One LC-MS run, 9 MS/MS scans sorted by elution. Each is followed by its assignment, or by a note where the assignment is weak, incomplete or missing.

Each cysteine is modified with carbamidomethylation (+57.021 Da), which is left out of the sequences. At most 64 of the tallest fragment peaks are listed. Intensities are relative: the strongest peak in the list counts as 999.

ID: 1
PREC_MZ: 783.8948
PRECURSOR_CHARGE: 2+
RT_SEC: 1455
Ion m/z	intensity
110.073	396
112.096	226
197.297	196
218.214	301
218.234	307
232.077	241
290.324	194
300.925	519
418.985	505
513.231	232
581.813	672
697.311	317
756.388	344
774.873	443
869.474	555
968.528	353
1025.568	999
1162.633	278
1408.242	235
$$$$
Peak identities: y10 at 1025.568; y11++ at 581.813; y8 at 869.474; precursor-NH3++ at 774.873; H immonium at 110.073; y9 at 968.528; y7 at 756.388; b7 at 697.311; y11 at 1162.633; b2 at 232.077
Best match: ACATHGVLSAHASQR at M+1
Chance of being right: 0.90

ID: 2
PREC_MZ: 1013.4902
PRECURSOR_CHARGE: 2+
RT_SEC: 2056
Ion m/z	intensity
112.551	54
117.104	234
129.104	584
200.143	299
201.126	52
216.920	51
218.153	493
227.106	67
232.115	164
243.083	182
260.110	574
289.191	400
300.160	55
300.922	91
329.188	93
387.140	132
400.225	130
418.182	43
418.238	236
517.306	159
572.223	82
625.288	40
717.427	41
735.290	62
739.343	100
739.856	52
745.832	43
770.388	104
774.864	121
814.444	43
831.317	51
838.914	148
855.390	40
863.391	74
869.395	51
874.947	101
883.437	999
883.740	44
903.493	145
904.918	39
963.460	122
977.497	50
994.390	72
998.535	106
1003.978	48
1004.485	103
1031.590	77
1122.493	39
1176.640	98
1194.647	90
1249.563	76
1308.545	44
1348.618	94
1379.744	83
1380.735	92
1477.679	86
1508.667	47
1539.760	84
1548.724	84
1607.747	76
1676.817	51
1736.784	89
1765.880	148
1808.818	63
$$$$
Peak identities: y16++ at 883.437; b2 at 260.110; y2 at 218.153; y3 at 289.191; y2-H2O at 200.143; y4 at 418.238; a2 at 232.115; y5 at 517.306; y16 at 1765.880; y9 at 903.493; CPE internal at 387.140; y4-H2O at 400.225; y17++ at 963.460; y14++ at 770.388; precursor-NH3++ at 1004.485; y11-H2O at 1176.640; EAK internal at 329.188; y11 at 1194.647; b15 at 1736.784; y14 at 1539.760; y13 at 1379.744; PECGQ internal at 572.223; y10 at 1031.590; b14 at 1607.747; b8 at 994.390; PE internal at 227.106; PECGQY internal at 735.290; VEA internal at 300.160; y2-NH3 at 201.126; b7 at 831.317; precursor-H2O++ at 1003.978; b13 at 1508.667; b11 at 1308.545; b13-H2O++ at 745.832; y7 at 717.427; b9 at 1122.493
Best match: VCPECGQYKGETVVEAKA at M+1
Chance of being right: 0.99

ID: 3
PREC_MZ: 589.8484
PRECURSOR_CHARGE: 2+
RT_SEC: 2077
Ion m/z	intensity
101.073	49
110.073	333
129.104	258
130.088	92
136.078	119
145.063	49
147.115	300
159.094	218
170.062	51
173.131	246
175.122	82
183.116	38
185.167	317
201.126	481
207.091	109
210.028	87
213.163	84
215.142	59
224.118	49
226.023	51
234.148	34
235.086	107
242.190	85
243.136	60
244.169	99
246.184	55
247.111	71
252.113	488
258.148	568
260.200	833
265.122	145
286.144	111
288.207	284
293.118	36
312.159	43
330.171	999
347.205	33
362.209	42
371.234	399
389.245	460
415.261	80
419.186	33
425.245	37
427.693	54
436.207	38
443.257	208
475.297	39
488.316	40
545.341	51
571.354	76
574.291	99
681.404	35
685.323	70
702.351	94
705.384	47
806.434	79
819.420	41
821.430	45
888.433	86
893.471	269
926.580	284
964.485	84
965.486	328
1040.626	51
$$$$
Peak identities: b2 at 252.113; H immonium at 110.073; y1 at 147.115; y8 at 926.580; y1-H2O at 129.104; b2-NH3 at 235.086; y1-NH3 at 130.088; y7++ at 415.261; y5-NH3 at 571.354; y2 at 246.184; y9 at 1040.626; Q immonium at 101.073; a2 at 224.118; b7 at 819.420
Best match: HNPLQTQIVK at M+1
Chance of being right: 0.99

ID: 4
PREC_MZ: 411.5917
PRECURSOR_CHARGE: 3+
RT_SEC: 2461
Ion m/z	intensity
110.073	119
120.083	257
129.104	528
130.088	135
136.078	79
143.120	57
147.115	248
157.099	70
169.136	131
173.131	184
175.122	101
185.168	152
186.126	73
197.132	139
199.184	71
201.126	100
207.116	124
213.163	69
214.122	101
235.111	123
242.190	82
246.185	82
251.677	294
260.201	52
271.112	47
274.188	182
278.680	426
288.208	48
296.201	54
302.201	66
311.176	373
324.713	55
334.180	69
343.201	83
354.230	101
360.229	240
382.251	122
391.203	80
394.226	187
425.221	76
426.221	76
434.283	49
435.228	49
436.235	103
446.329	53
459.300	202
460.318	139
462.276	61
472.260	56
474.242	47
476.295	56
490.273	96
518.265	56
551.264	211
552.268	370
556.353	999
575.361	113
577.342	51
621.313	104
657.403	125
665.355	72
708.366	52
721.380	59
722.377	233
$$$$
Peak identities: y5 at 556.353; y1-H2O at 129.104; y5++ at 278.680; PVN internal at 311.176; F immonium at 120.083; y1 at 147.115; y3 at 360.229; y4 at 459.300; y1-NH3 at 130.088; y6 at 657.403; b5 at 575.361; y3-NH3 at 343.201; y2 at 246.185; b2 at 242.190; SFV internal at 334.180; KSFV internal at 462.276; b4 at 476.295; SFVT internal at 435.228
Best match: LKSFVTPVNVK at M+1
Chance of being right: 0.99

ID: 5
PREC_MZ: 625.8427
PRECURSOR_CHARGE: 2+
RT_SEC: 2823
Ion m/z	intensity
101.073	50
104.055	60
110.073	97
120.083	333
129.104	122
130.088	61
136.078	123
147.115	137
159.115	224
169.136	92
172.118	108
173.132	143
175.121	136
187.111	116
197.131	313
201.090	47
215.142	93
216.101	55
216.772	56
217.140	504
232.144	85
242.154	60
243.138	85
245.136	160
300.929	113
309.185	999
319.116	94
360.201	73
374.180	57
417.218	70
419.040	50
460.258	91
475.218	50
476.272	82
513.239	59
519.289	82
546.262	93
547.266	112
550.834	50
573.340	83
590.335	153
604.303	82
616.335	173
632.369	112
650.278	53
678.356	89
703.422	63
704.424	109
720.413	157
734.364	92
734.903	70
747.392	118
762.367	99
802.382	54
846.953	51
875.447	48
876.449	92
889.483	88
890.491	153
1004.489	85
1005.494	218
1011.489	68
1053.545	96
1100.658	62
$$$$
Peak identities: F immonium at 120.083; precursor-H2O++ at 616.335; y6 at 720.413; y1 at 175.121; y4 at 460.258; y5 at 573.340; b5-NH3 at 513.239; b2 at 216.101; a1 at 101.073
Best match: QSTNVFIGIDR at M+1
Chance of being right: 0.85

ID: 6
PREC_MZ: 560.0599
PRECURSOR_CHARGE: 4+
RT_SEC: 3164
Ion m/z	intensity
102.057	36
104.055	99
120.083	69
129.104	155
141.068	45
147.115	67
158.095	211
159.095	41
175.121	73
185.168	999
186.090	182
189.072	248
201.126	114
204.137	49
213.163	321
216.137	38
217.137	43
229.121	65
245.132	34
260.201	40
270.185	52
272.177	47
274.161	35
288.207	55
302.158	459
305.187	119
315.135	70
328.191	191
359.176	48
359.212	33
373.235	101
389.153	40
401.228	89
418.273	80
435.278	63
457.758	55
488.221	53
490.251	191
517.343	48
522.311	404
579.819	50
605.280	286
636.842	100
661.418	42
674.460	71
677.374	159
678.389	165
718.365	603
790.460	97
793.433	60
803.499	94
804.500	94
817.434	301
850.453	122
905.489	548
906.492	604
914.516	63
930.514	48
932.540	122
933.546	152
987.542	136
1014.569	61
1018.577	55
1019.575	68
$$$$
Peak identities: y4 at 522.311; y1-NH3 at 158.095; y8 at 850.453; b11++ at 636.842; y1 at 175.121; F immonium at 120.083; y3 at 435.278; y7 at 793.433; b8++ at 457.758; y2 at 288.207; b10++ at 579.819; b2 at 216.137; E immonium at 102.057
Best match: SKQVDKEVPFNIGDGVSFIR at M+2
Chance of being right: 0.99

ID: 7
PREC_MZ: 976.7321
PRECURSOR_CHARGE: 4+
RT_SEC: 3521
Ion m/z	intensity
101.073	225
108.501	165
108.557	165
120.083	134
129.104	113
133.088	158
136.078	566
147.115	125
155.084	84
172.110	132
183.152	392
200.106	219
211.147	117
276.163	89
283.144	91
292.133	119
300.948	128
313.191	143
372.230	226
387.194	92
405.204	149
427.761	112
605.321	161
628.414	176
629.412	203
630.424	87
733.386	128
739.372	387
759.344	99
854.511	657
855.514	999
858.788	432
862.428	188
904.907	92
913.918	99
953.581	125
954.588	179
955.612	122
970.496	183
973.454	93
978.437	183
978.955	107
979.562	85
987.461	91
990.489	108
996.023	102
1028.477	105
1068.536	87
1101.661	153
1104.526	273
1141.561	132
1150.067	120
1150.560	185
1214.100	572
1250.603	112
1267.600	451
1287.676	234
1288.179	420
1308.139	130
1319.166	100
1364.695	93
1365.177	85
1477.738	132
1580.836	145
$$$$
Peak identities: b24++ at 1214.100; Y immonium at 136.078; y10 at 1267.600; y12++ at 739.372; y9 at 1104.526; Q immonium at 101.073; y7 at 862.428; b23++ isotope at 1150.560; y5 at 605.321; y3 at 405.204; VVN internal at 313.191; y12 at 1477.738; y6 at 733.386; y1 at 147.115; b23++ at 1150.067; y1-H2O at 129.104; y8 at 990.489; b26++ at 1319.166; y8-NH3 at 973.454; b15-H2O at 1364.695; y3-H2O at 387.194; y2 at 276.163; b22++ at 1068.536
Best match: GGN(deam)GGLDLADKVVNAIDEHTGTYQPIYNQEQSIEEK
Chance of being right: 0.50
Competing matches: GGNGGLDLADKVVN(deam)AIDEHTGTYQPIYNQEQSIEEK (0.15)
Too few site-determining ions to place the modification firmly.

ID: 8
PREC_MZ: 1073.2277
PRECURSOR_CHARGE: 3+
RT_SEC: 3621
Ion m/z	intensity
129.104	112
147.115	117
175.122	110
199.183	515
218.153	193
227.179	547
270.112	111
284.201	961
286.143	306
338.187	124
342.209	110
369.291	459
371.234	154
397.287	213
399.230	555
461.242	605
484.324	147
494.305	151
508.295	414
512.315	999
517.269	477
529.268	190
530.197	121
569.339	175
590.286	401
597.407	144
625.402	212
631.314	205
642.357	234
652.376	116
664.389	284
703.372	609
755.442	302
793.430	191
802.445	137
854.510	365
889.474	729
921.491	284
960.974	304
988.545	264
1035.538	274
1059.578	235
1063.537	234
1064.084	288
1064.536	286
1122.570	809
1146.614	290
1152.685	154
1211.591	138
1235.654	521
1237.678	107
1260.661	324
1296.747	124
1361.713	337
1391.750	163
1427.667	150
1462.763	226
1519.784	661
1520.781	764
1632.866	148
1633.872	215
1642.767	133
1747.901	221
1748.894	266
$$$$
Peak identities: LVA internal at 284.201; y11 at 1122.570; y15 at 1520.781; EGVI internal at 399.230; y12 at 1235.654; y4 at 508.295; b8 at 854.510; EGV internal at 286.143; y19++ at 960.974; b7 at 755.442; y6 at 664.389; y9 at 921.491; y10 at 1035.538; b6 at 642.357; LLVA internal at 397.287; y7 at 793.430; b5 at 529.268; y14 at 1391.750; b11 at 1152.685; y2 at 338.187; b13 at 1296.747; PGDME internal at 530.197; PGD internal at 270.112; EVL internal at 342.209; y1 at 175.122
Best match: DGKEVLLVANIGSPGDMEGVISNGAEGVGLYR at M+1
Chance of being right: 0.99

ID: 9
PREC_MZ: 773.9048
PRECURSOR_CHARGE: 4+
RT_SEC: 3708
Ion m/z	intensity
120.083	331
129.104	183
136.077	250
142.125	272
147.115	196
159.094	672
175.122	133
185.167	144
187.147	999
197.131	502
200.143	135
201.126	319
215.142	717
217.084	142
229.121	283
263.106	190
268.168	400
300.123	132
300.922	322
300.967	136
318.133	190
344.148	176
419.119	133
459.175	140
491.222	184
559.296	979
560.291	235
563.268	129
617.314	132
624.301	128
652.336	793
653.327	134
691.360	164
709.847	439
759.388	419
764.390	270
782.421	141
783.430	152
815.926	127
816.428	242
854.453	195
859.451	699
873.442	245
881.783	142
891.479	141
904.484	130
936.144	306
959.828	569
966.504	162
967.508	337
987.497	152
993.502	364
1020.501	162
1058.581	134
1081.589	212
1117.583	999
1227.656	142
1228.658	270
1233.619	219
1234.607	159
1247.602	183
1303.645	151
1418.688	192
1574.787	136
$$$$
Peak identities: a2 at 187.147; y9 at 1117.583; y9++ at 559.296; y10++ at 652.336; b2 at 215.142; W immonium at 159.094; y24+++ at 959.828; b2-H2O at 197.131; y11++ at 709.847; y12++ at 759.388; b3-H2O at 268.168; y25+++ at 993.502; SI internal at 201.126; y23+++ at 936.144; DL internal at 229.121; Y immonium at 136.077; y14++ at 873.442; y13++ isotope at 816.428; b11 at 1233.619; y11 at 1418.688; DDL internal at 344.148; y5 at 691.360; y16++ at 987.497; y10 at 1303.645; y22+++ at 881.783; ES internal at 217.084; y7 at 891.479; DDLD internal at 459.175; y1 at 175.122; b11++ at 617.314; b8 at 904.484; y4 at 563.268; y13++ at 815.926
Best match: ITAYADRLVDDLDLVDWPESIKEMQR at M+1
Chance of being right: 0.99

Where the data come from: Sample conditions: material: bacterial cells; medium: meat simulation medium; time: exponential growth phase. Peptides were generated by digestion with trypsin. Precursors were fragmented using HCD; instrument: Q Exactive HF-X.